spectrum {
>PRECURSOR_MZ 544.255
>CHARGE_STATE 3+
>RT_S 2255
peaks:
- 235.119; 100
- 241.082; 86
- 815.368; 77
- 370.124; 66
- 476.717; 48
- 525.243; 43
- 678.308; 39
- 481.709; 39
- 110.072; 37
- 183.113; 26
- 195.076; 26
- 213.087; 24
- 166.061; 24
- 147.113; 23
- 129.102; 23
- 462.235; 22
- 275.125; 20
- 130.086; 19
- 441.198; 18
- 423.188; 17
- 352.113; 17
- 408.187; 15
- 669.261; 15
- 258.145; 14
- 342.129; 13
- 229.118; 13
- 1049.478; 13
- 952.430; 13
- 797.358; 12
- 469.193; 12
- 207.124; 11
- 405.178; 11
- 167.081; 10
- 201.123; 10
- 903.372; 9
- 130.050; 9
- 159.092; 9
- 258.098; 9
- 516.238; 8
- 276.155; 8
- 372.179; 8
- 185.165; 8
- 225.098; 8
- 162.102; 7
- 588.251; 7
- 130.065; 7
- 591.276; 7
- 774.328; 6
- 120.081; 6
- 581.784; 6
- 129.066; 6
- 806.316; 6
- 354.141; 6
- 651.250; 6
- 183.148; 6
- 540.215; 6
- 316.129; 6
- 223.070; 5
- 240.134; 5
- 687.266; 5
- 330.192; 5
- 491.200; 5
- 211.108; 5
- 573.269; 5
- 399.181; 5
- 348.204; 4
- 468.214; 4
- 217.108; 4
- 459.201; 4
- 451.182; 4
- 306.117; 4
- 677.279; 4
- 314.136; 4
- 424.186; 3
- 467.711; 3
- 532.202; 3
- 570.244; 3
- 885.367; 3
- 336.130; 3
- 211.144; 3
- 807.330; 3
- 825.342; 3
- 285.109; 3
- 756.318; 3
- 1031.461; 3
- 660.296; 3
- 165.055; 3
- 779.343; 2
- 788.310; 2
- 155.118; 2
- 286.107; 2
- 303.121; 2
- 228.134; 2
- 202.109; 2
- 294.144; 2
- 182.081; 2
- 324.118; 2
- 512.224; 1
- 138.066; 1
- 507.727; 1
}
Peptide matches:
- [Gln->pyro-Glu]-QEEVIPHHSEWEK (99%)
Formula: C73H103N19O24 | Monoisotopic mass: 1629.7423 Da | Share of listed intensity explained: 74% | Protein match: Long-chain specific acyl-CoA dehydrogenase, mitochondrial (ACADL, P28330) | Precursor neutral mass: 1629.743 Da | Order not shown by the fragments: Q1-E2
Peak annotations:
| m/z | ion |
|---|---|
| 110.072 | Imm-H |
| 129.102 | y(1)-H2O |
| 130.086 | y(1)-NH3 |
| 147.113 | y(1) |
| 159.092 | Imm-W |
| 183.148 | internal IP-CO |
| 201.123 | internal EV-CO |
| 207.124 | internal PH-CO |
| 211.108 | internal EV-H2O |
| 211.144 | internal IP |
| 213.087 | a(2) |
| 223.070 | b(2)-H2O |
| 225.098 | internal HS |
| 229.118 | internal EV |
| 235.119 | internal PH |
| 241.082 | b(2) |
| 258.145 | y(2)-H2O |
| 275.125 | internal HH |
| 276.155 | y(2) |
| 316.129 | internal EW |
| 336.130 | internal HSE-H2O |
| 342.129 | a(3) |
| 348.204 | internal IPH |
| 352.113 | b(3)-H2O |
| 354.141 | internal HSE |
| 370.124 | b(3) |
| 372.179 | internal PHH |
| 399.181 | y(6)-H2O++ |
| 408.187 | y(6)++ |
| 441.198 | a(4) |
| 451.182 | b(4)-H2O |
| 462.235 | y(3) |
| 467.711 | y(7)-H2O++ |
| 469.193 | b(4) |
| 476.717 | y(7)++ |
| 491.200 | internal HHSE |
| 512.224 | b(9)-NH3++ |
| 516.238 | y(8)-H2O++ |
| 525.243 | y(8)++ |
| 532.202 | internal SEWE |
| 573.269 | y(4)-H2O |
| 581.784 | y(9)++ |
| 588.251 | internal PHHSE |
| 591.276 | y(4) |
| 660.296 | y(5)-H2O |
| 678.308 | y(5) |
| 774.328 | internal PHHSEW |
| 797.358 | y(6)-H2O |
| 815.368 | y(6) |
| 952.430 | y(7) |
| 1031.461 | y(8)-H2O |
| 1049.478 | y(8) |

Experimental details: The specimen is from Homo sapiens. Fragmentation | HCD.